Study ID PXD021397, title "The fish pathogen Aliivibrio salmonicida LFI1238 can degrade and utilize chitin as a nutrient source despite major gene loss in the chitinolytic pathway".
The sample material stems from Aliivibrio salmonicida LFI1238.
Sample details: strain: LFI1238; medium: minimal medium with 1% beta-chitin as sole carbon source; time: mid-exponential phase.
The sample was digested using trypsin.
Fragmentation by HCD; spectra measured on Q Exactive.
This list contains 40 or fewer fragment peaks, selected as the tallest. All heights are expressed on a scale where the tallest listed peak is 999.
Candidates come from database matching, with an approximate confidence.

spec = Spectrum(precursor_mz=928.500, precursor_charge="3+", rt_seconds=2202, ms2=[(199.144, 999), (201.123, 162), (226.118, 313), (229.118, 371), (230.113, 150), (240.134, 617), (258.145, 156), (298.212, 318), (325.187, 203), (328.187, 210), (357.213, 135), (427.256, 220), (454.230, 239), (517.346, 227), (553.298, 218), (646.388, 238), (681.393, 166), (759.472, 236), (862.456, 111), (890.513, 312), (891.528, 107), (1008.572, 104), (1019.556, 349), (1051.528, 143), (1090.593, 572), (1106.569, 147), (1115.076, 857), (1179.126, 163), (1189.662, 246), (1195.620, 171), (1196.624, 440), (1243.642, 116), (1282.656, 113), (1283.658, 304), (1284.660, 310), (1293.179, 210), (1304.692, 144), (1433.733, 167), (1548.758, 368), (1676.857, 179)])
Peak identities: y4 (517.35) | y5 +E (646.39) | y6 +L (759.47) | y7 +M (890.51) | y8 +E (1019.56) | y9 +A (1090.59) | y10 +V (1189.66) | y11 +D (1304.69) | y12 +E (1433.73) | y13 +D (1548.76) | y14 +K (1676.86) | y19^2+ (1115.08) | y20^2+ +K (1179.13) | y21^2+ +E (1243.64) | y22^2+ +V (1293.18) | y22^3+ (862.46) | b2 +VV (199.14) | b3 +V (298.21) | b4 +E (427.26) | b9 (1008.57) | y19-NH3^2+ (1106.57) | y22-NH3^2+ (1284.66) | int VE-CO (201.12) | int PQ (226.12) | int VE (229.12) | int EK-H2O (240.13) | int EK (258.15) | int PQV (325.19) | int VVE (328.19) | int VEK (357.21) | int PQVE (454.23) | int PQVEV (553.30) | int PQVEVK (681.39)
Top candidate: VVVEKPQVEVKDEDVAEMLETLRK, probability 0.99
Modified residues: none
Molecular formula: C121H207N31O41S
Theoretical neutral mass: 2782.4786 Da
Share of listed intensity explained: 87%
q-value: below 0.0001
From protein: Trigger factor (tig, B6EHK2)
Position in protein: 123-146
Taxon: Aliivibrio salmonicida
Residues the ladder does not order: P6-E9, T21-K24